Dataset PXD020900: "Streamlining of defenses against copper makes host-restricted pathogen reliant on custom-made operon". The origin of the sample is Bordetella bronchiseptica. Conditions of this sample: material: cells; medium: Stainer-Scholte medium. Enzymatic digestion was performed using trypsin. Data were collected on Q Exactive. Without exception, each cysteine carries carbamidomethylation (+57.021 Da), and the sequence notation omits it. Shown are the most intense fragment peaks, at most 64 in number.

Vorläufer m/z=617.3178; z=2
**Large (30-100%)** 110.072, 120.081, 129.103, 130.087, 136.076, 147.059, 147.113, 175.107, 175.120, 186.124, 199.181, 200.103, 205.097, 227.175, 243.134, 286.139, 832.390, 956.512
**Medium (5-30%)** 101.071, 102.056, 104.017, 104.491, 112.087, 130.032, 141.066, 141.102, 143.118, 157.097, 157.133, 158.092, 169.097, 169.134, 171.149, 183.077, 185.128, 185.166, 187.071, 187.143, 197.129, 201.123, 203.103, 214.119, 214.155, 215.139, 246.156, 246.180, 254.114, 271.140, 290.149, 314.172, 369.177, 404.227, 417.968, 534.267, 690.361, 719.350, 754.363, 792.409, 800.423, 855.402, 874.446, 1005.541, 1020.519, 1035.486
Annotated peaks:
y1: 175.120
y4: 404.227
y10: 1020.519
b2: 214.119
b3: 271.140
y1-NH3: 158.092
b3-NH3: 254.114
a2: 186.124
immonium R-NH3: 112.087
Plausible peptides:
  NVGVVM(ox)VDTAGR (confidence 0.90)
Modifications: oxidation on M6
Elemental formula: C50H88N16O18S
Calculated monoisotopic mass: 1232.6183 Da
Precursor error: +2.2 ppm
Share of listed intensity explained: 16%
Bond coverage: 4 of 11
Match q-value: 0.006
Protein: Signal recognition particle receptor FtsY (ftsY, A0ABR4RGF7)